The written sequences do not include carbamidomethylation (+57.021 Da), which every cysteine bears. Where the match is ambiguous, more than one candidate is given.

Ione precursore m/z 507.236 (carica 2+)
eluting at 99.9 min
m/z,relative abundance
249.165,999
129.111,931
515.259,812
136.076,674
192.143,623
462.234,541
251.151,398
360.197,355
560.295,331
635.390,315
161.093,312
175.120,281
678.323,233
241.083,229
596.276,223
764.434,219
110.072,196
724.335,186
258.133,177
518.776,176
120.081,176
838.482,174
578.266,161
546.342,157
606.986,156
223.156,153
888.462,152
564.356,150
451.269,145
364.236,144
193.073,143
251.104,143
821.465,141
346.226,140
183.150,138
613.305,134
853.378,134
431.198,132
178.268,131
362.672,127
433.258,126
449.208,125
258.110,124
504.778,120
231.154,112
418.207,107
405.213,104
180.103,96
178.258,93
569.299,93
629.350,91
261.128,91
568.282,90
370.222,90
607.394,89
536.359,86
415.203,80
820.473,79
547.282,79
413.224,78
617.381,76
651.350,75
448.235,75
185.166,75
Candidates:
1. LM[Oxidation]STFQEAA | 75%
Measured neutral mass: 1012.457 Da
Peak identities: y2 at 161.093, b2 at 261.128, b4 at 449.208, b5 at 596.276, b6 at 724.335, b7 at 853.378, b4-H2O at 431.198, b5-H2O at 578.266, a5 at 568.282, imm. F at 120.081

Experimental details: The sample derives from Rhizobium etli CFN 42. Conditions of this sample: strain: CFN42; material: bacteroids from root nodules; setting: symbiosis with Phaseolus vulgaris; time: 18 days post-inoculation. The protease used was trypsin. For these measurements the instrument was LTQ and fragmentation was done by HCD.